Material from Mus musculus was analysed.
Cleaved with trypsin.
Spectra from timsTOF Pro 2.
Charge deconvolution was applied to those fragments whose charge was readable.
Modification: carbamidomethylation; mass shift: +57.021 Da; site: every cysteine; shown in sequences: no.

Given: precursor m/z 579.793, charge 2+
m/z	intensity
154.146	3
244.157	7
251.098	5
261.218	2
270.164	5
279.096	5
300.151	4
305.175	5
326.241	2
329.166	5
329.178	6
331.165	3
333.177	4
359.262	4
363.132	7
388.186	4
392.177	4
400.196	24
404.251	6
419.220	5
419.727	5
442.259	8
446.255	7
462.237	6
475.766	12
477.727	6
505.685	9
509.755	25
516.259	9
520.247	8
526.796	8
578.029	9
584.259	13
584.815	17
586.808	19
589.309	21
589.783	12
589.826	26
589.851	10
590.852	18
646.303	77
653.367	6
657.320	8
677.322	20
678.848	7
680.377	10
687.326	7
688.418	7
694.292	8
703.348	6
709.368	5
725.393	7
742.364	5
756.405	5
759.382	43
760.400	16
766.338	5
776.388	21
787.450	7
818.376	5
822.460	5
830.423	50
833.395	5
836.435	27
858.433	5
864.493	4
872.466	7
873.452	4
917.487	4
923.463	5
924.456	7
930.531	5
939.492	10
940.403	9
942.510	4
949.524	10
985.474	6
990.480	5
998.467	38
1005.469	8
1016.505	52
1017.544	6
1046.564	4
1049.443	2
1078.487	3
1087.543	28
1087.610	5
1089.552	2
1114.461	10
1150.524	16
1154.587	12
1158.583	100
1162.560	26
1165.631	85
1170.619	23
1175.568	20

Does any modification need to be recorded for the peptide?
No.

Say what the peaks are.
646.303 y5+, 759.382 y6+ +L, 830.423 y7+ +A, 1016.505 y8+ +W, 1087.543 y9+ +A, 400.196 b4+, 742.364 y6-NH3+, 1158.583 precursor+

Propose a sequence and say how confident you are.
AAWALGNYHR
P(correct): 99%

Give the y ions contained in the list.
y5, y6, y7, y8 and y9.

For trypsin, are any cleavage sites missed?
Zero missed sites.

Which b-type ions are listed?
b4.

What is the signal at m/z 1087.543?
Peak m/z 1087.543 -> y9+: the last 9 residues (AWALGNYHR), charge 1+.